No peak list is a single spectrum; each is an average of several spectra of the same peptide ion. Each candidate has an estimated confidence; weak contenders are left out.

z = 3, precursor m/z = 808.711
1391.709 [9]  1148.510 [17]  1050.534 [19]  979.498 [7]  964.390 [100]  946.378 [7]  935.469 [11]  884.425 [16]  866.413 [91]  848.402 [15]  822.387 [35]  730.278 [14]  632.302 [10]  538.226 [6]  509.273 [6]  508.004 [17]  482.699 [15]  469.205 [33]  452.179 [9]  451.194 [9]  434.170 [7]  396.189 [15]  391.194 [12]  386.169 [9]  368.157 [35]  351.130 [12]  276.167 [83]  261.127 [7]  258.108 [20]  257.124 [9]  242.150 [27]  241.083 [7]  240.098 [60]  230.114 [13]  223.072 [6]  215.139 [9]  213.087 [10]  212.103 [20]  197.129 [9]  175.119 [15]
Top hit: EQQTSTFLGNGIAIPHGTT[Phospho]DTR (toss-up); else EQQTSTFLGNGIAIPHGT[Phospho]TDTR (toss-up)
What each peak is (top candidate):
1391.709 [9](y14-98)  1148.510 [17](y10)  1050.534 [19](y10-98)  979.498 [7](y9-98)  964.390 [100](y8)  946.378 [7](y8-18)  935.469 [11](?)  884.425 [16](?)  866.413 [91](y8-98)  848.402 [15](?)  822.387 [35](?)  730.278 [14](y6)  632.302 [10](y6-98)  538.226 [6](?)  509.273 [6](?)  508.004 [17](?)  482.699 [15](y8^2)  469.205 [33](b4-18)  452.179 [9](?)  451.194 [9](?)  434.170 [7](y7^2)  396.189 [15](?)  391.194 [12](y3)  386.169 [9](b3)  368.157 [35](b3-18)  351.130 [12](?)  276.167 [83](y2)  261.127 [7](?)  258.108 [20](b2)  257.124 [9](QQ internal)  242.150 [27](GIA internal)  241.083 [7](b2-17)  240.098 [60](b2-18)  230.114 [13](a2)  223.072 [6](?)  215.139 [9](?)  213.087 [10](?)  212.103 [20](?)  197.129 [9](?)  175.119 [15](y1)

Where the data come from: The sample was sourced from Escherichia coli. These are HCD spectra.